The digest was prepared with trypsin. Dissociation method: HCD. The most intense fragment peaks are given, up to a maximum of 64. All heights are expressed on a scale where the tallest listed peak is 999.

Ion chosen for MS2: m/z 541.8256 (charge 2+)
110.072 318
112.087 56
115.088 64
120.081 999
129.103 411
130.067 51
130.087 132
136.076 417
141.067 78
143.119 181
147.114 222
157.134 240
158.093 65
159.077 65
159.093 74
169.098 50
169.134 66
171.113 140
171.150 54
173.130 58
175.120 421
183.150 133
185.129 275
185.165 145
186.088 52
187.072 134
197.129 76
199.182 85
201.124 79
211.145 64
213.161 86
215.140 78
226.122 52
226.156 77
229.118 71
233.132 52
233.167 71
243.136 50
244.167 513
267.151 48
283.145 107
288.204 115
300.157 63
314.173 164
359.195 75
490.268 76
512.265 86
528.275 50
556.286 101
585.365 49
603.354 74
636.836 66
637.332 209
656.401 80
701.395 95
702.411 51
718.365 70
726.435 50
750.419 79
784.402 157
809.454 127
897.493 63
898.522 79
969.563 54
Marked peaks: {"y1-H2O": 129.103, "y1-NH3": 130.087, "y1": 147.114, "a2": 157.134, "b2": 185.129, "y2-H2O": 226.156, "y2": 244.167, "b3": 314.173, "y3": 359.195, "y5": 585.365, "y6": 656.401, "y8": 898.522, "y9": 969.563}
Putative peptide: IAELALLDPK 0.35; else LAELALLDPK 0.30; else LAELALIDPK 0.30
I/L variants: identical fragment masses.